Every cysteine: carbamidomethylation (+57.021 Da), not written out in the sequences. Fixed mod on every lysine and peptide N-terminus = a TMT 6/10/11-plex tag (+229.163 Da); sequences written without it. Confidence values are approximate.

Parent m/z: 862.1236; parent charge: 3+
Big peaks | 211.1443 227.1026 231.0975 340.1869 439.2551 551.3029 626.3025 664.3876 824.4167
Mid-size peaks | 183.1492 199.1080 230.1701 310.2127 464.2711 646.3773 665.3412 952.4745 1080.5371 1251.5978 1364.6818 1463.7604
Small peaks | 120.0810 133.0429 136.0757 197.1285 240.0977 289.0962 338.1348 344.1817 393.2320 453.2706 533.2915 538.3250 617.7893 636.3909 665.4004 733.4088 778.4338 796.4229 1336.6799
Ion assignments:
m/z 133.0429: imm(C(cam))
m/z 136.0757: imm(Y)
m/z 183.1492: internal PI-CO
m/z 197.1285: internal VP
m/z 199.1080: internal EP-CO
m/z 211.1443: internal PI
m/z 227.1026: internal EP
m/z 230.1701: intact tag
m/z 231.0975: y2
m/z 289.0962: internal CQ
m/z 310.2127: internal IVP
m/z 340.1869: internal PEI
m/z 344.1817: y3
m/z 393.2320: b1
m/z 439.2551: y4-H2O
m/z 453.2706: internal PEIL
m/z 464.2711: b2
m/z 533.2915: b3-H2O
m/z 551.3029: b3
m/z 636.3909: a4
m/z 646.3773: b4-H2O
m/z 664.3876: b4
m/z 796.4229: a5
m/z 824.4167: b5
m/z 952.4745: b6
m/z 1080.5371: b7
m/z 1251.5978: b9
m/z 1336.6799: a10
m/z 1364.6818: b10
m/z 1463.7604: b11
Suggested sequence: YASICQQNGIVPIVEPEILPD
Posterior probability: 99%
PTMs: only the fixed ones
Elemental formula: C113[13C]4H187N26[15N]O36S
Bond coverage: 12 of 20
Observed mass: 2583.349 Da
Termini: one end was not made by the enzyme
Stretches of unproven order: N8-G9, P12-I18, P20-D21

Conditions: Sample species: Homo sapiens. The sample: material: lung tissue; clinical group: never-smoker lung adenocarcinoma without EGFR or ALK alteration; extract: tryptic peptides, high-pH reversed-phase fraction, global proteome; fraction: 9. Enzyme: trypsin. Acquired on Q Exactive with HCD.